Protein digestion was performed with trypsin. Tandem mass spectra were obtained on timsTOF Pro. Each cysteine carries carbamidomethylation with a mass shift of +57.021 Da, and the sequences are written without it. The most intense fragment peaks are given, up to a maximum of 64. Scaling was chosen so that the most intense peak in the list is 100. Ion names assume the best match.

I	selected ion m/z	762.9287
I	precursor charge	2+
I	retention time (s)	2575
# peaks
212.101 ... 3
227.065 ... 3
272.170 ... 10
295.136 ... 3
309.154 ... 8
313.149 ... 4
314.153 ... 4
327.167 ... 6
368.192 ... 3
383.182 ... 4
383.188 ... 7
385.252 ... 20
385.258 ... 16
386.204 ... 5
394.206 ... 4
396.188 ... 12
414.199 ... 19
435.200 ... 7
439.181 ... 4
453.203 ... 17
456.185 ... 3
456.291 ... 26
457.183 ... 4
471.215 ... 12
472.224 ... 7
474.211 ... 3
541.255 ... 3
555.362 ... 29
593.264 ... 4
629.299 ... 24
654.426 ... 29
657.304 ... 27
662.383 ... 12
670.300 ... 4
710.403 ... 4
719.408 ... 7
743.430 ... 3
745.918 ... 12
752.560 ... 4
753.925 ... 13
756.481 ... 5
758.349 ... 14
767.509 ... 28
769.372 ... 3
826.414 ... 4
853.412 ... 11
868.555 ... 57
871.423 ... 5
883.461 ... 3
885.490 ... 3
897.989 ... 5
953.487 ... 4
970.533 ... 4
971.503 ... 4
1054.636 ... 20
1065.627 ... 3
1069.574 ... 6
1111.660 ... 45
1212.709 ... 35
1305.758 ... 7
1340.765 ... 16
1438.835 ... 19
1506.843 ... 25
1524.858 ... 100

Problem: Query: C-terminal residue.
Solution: That is arginine (R).

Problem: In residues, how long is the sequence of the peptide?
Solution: The peptide has 14 residues.

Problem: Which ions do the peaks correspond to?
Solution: 272.170: y(2) +PR; 385.258: y(3) +I; 456.291: y(4) +A; 555.362: y(5) +V; 654.426: y(6) +V; 767.509: y(7) +L; 868.555: y(8) +T; 1054.636: y(9) +W; 1111.660: y(10) +G; 1212.709: y(11) +T; 1340.765: y(12) +Q; 719.408: y(13)²⁺ +P; 313.149: b(3) +SPQ; 414.199: b(4) +T; 471.215: b(5) +G; 657.304: b(6) +W; 758.349: b(7) +T; 871.423: b(8) +L; 1069.574: b(10) +VV; 662.383: y(12)-NH3²⁺; 710.403: y(13)-H2O²⁺; 295.136: b(3)-H2O; 396.188: b(4)-H2O; 453.203: b(5)-H2O; 853.412: b(8)-H2O; 953.487: b(9)-NH3; 386.204: a(4); 629.299: a(6); 753.925: prec-H2O²⁺; 309.154: PQT-H2O internal; 327.167: PQT internal

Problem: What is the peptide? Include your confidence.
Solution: SPQTGWTLVVAIPR, 0.99

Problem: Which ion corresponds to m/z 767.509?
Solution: m/z 767.509 corresponds to y(7), i.e. the last 7 residues (LVVAIPR), charge 1+.

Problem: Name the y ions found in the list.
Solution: y2, y3, y4, y5, y6, y7, y8, y9, y10, y11, y12 and y13.

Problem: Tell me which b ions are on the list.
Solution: b3, b4, b5, b6, b7, b8 and b10.